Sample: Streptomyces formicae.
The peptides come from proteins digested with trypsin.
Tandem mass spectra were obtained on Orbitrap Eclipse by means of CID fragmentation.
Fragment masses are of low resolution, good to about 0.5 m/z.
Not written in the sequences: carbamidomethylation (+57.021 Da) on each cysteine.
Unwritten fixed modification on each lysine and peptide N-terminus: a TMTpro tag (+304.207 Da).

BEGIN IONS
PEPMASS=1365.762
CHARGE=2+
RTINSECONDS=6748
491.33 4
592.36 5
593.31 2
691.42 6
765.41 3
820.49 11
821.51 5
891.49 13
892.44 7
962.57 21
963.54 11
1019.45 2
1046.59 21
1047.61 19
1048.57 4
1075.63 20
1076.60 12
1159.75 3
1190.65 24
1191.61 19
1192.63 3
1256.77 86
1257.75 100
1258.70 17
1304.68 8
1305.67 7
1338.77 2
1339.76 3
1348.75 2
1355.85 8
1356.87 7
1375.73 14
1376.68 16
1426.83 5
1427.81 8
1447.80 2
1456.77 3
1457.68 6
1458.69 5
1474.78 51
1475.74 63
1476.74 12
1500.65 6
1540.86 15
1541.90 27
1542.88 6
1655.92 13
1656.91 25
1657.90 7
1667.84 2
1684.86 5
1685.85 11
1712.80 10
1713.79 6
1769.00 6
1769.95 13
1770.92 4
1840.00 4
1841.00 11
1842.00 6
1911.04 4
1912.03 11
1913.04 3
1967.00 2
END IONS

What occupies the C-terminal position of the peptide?
Arginine, symbol R.

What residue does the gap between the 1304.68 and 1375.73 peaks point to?
Gap 71.05: alanine (A), residue mass 71.04.

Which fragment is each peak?
- 491.33: b1
- 592.36: b2
- 593.31: y5
- 691.42: b3
- 765.41: y7
- 820.49: b4
- 821.51: b4 isotope
- 891.49: b5
- 892.44: b5 isotope
- 962.57: b6
- 963.54: b6 isotope
- 1046.59: y10
- 1075.63: b7
- 1076.60: b7 isotope
- 1159.75: y11
- 1190.65: b8
- 1191.61: b8 isotope
- 1256.77: y12
- 1304.68: b9
- 1305.67: b9 isotope
- 1338.77: y13-NH3
- 1355.85: y13
- 1375.73: b10
- 1426.83: y14
- 1456.77: b11-H2O
- 1457.68: b11-NH3
- 1458.69: b11-NH3 isotope
- 1474.78: b11
- 1540.86: y15
- 1655.92: y16
- 1656.91: a13
- 1667.84: b13-NH3
- 1684.86: b13
- 1769.00: y17
- 1840.00: y18
- 1911.04: y19

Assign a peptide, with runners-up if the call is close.
WTVEAAIDNAVPLPAITASLFAR (99%)

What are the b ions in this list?
b1, b2, b3, b4, b5, b6, b7, b8, b9, b10, b11 and b13.

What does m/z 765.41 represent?
The m/z 765.41 peak is y7, meaning the last 7 residues (TASLFAR), charge 1+.